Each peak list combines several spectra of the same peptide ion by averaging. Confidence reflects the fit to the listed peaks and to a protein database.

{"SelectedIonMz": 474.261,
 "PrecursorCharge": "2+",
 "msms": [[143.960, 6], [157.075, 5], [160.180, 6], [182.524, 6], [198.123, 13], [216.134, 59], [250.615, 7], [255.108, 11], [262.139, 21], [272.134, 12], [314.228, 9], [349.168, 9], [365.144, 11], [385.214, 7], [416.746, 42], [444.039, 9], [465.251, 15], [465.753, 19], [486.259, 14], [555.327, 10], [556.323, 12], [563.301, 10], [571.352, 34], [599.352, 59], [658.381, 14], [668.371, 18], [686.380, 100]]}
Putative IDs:
1) DRLTISKD | 99%
Matched intensity: 81%
Residues whose order the peaks leave open: K7-D8
Fragment annotation: y2+ 262.139, y3+ 349.168, y5+ 563.301, y7++ 416.746, b2+ 272.134, b3+ 385.214, b4+ 486.259, b5+ 599.352, b6+ 686.380, y6-H2O+ 658.381, b2-NH3+ 255.108, b6-H2O+ 668.371, a5+ 571.352, prec-H2O++ 465.251, int. SK-H2O 198.123, int. SK 216.134

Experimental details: Peptide fragmentation: HCD.